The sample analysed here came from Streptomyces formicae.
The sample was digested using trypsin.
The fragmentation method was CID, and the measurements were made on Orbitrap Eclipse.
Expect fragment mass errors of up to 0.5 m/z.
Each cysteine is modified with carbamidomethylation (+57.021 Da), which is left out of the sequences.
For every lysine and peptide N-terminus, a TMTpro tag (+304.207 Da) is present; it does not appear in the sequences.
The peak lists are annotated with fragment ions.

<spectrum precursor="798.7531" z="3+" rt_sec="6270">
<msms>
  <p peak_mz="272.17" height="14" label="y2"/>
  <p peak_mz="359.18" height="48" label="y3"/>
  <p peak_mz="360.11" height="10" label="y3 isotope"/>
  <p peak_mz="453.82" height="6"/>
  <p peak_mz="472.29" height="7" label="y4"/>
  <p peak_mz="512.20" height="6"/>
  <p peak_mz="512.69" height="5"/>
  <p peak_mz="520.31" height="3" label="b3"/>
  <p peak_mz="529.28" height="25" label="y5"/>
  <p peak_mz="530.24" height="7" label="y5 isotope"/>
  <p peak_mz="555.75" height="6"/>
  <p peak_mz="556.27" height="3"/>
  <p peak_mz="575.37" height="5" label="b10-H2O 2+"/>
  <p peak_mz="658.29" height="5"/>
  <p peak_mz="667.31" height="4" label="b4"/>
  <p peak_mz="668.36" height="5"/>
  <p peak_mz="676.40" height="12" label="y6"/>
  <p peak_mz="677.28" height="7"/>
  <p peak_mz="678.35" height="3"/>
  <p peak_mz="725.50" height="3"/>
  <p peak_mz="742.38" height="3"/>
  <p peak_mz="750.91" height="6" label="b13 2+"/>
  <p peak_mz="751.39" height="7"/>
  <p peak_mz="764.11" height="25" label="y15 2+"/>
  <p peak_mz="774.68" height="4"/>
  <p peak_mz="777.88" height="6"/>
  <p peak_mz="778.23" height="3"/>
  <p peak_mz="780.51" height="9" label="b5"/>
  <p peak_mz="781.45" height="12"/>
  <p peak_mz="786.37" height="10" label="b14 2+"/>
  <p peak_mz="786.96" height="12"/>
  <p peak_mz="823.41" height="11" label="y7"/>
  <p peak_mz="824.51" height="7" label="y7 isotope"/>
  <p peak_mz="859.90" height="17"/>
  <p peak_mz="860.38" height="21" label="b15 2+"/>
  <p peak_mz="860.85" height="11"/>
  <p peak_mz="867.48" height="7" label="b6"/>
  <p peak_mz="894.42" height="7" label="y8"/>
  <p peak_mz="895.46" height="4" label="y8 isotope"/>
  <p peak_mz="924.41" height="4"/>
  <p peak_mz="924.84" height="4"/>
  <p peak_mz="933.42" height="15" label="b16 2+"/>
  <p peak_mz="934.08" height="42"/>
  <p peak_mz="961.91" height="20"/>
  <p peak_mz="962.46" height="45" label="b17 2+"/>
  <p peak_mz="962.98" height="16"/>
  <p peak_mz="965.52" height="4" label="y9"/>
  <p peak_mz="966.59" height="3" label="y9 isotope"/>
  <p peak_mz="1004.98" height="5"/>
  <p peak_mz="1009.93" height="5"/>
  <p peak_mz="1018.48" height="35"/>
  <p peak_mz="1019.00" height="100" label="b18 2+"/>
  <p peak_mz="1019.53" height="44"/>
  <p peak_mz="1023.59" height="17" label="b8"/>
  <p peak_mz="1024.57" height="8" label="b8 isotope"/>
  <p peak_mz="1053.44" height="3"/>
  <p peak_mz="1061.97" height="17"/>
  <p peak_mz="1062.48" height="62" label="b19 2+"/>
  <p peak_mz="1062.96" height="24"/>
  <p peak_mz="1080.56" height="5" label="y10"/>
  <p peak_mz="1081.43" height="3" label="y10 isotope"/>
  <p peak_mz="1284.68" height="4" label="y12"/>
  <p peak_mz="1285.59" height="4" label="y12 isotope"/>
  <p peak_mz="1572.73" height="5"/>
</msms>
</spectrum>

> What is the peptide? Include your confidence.
SGAFLSGVSGFDAAFFGISPR
Confidence in the match: confident
Competing matches: none in contention

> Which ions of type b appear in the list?
b3, b4, b5, b6, b8, b13, b14, b15, b16, b17, b18 and b19.

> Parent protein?
Malonyl CoA-acyl carrier protein transacylase (KY5_7337, A0A291QLM9), residues 1626 to 1646.

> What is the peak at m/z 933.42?
Peak at m/z 933.42, assigned b16 2+: the first 16 residues (SGAFLSGVSGFDAAFF), charge 2+.

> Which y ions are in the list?
y2, y3, y4, y5, y6, y7, y8, y9, y10, y12 and y15.